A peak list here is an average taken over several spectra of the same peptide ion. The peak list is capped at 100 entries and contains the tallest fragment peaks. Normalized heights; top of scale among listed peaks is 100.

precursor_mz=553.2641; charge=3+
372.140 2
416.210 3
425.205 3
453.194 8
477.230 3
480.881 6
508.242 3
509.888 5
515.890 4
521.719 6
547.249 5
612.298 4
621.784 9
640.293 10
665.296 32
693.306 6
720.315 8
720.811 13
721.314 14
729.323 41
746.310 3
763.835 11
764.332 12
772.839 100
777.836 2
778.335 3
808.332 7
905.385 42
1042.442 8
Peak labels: [(477.230, "y4"), (693.306, "y6"), (808.332, "y7"), (905.385, "y8"), (453.194, "y8^2"), (1042.442, "y9"), (521.719, "y9^2"), (621.784, "y11^2"), (665.296, "y12^2"), (729.323, "y13^2"), (772.839, "y14^2"), (416.210, "b4"), (720.315, "y13-H2O^2"), (720.811, "y13-NH3^2"), (763.835, "y14-H2O^2"), (764.332, "y14-NH3^2"), (547.249, "prec-H2O^3"), (425.205, "int SSLH"), (721.314, "y13-NH3^2 isotope")]
Peptide: ISQSSLHPDSEQSSR, firm, 99%
Calculated mass: 1656.7703 Da; Bonds covered: 9 of 14

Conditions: The sample derives from Zea mays. These are CID spectra.